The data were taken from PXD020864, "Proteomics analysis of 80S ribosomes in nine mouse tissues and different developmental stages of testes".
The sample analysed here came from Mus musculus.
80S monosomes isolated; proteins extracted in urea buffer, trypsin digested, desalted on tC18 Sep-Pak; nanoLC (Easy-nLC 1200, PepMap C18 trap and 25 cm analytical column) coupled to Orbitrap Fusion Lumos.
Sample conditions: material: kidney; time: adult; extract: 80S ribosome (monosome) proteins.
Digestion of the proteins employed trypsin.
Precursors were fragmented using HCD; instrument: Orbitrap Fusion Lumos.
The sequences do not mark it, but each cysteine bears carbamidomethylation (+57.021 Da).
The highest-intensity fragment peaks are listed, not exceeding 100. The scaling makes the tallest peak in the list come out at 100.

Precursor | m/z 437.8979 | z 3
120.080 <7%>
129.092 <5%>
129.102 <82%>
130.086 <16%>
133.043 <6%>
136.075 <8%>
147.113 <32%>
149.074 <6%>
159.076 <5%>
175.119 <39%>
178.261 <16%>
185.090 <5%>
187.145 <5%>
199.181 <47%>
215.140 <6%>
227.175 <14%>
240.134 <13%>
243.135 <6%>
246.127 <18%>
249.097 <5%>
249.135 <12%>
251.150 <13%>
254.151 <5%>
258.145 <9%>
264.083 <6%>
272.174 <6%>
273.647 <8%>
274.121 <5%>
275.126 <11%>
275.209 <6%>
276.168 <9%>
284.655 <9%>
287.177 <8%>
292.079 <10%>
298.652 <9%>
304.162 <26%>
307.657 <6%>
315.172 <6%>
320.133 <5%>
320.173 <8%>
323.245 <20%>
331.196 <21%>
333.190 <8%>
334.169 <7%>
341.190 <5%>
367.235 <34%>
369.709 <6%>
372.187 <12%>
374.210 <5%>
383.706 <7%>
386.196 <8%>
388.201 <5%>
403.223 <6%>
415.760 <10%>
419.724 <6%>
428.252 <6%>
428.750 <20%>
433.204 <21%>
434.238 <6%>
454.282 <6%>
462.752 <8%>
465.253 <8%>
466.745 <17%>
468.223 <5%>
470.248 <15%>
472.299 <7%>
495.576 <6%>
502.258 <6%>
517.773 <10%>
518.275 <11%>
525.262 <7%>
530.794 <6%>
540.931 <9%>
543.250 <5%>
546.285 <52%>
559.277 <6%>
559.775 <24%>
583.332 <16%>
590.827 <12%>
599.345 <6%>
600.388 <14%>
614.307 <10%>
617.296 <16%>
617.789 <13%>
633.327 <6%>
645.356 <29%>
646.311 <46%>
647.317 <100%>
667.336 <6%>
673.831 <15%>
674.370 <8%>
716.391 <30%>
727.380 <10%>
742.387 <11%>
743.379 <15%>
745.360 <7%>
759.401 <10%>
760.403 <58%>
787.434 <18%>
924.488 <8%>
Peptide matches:
1. MKQHAAVLEER, 99%
Elemental formula: C55H94N18O17S
Intensity explained: 23%
Bonds covered: 9 of 10
Source protein: Bifunctional 3'-phosphoadenosine 5'-phosphosulfate synthase 2 (Papss2, O88428)
Location: 465-475
Observed mass: 1310.672 Da
Identified fragments:
  546.285 y4+
  175.119 y1+
  716.391 y6+
  645.356 y5+
  304.162 y2+
  433.204 y3+
  787.434 y7+
  590.827 y10++
  518.275 y9-H2O++ 13C
  517.773 y9-H2O++
  298.652 b5++
  462.752 y8++
  924.488 y8+
  273.647 y4++
  465.253 internal KQHA
  525.262 b4+
  383.706 b7++
  334.169 b6++
  667.336 b6+
  388.201 b3+